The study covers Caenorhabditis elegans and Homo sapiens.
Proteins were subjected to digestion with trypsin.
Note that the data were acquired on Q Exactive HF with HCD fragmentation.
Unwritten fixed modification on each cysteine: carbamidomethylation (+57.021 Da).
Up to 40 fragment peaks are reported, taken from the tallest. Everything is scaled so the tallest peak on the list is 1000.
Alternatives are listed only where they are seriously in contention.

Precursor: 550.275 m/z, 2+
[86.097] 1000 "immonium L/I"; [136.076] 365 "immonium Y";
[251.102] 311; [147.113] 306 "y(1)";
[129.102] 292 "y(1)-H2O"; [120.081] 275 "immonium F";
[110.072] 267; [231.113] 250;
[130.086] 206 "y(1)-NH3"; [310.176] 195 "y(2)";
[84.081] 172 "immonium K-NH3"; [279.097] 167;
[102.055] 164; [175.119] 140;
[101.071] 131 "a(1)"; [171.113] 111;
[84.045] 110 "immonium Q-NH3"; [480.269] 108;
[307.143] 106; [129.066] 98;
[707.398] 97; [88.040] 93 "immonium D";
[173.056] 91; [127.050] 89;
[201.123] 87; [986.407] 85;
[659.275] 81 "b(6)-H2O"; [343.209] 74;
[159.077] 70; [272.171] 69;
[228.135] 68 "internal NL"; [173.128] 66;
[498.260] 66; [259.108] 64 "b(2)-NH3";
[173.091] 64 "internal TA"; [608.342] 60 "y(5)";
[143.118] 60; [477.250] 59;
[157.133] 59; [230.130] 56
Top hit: QFDTANLYK (strong, 90%)
Modifications: none
Calculated monoisotopic mass: 1098.5346 Da
Share of listed intensity explained: 56%
Backbone bonds with an ion: 3 of 8
Protein: NADP-dependent oxidoreductase domain-containing protein (CELE_K07C5.2, Q21274)
Taxon: Caenorhabditis elegans
Precursor neutral mass: 1098.535 Da
Residues the ladder does not order: Q1-T4, A5-L7